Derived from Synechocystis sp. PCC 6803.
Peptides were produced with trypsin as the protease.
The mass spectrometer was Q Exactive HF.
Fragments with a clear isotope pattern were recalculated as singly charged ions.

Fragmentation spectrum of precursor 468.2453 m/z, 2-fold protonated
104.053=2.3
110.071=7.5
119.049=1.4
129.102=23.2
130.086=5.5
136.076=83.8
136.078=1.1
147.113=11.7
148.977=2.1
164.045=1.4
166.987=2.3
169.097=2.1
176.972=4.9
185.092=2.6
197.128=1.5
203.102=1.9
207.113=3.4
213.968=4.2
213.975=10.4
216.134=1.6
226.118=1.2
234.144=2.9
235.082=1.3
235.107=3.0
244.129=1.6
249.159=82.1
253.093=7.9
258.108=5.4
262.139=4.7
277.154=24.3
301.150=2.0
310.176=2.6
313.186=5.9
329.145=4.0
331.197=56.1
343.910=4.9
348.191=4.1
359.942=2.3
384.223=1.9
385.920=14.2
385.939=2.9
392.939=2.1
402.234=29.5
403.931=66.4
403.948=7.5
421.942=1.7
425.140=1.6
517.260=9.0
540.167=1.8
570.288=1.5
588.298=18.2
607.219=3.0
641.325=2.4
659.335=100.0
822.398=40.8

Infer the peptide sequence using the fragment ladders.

The precursor ion (m/z 468.2453, charge 2+) has a neutral mass of 934.476 Da.

With water plus a proton (19.018) as the starting point, the y ladder from the C-terminus reads:
y1 147.113: +128.095 = K
y2 234.144: +87.031 = S
y3 331.197: +97.053 = P
y4 402.234: +71.037 = A
y5 517.260: +115.026 = D
y6 588.298: +71.038 = A
y7 659.335: +71.037 = A
y8 822.398: +163.063 = Y
Taking the last y ion from MH+ leaves 113.09 = L/I

b series from the N-terminal end, starting value H+ (1.007):
b2 277.154: +276.147 = a gap consistent with L/I + Y
b3 348.191: +71.037 = A

The spectrum matches IYAADAPSK, whose calculated mass is 934.476 Da. Caveat: nothing in these steps tells L from I.

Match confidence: confident
Peak labels: 129.102 = y1-H2O, 130.086 = y1-NH3, 136.076 = Imm-Y, 147.113 = y1, 169.097 = internal AP, 185.092 = internal PS, 207.113 = internal YA-CO, 216.134 = y2-H2O, 234.144 = y2, 235.107 = internal YA, 249.159 = a2, 258.108 = internal AAD, 277.154 = b2, 313.186 = y3-H2O, 329.145 = internal AADA, 331.197 = y3, 348.191 = b3, 384.223 = y4-H2O, 402.234 = y4, 517.260 = y5, 570.288 = y6-H2O, 588.298 = y6, 641.325 = y7-H2O, 659.335 = y7, 822.398 = y8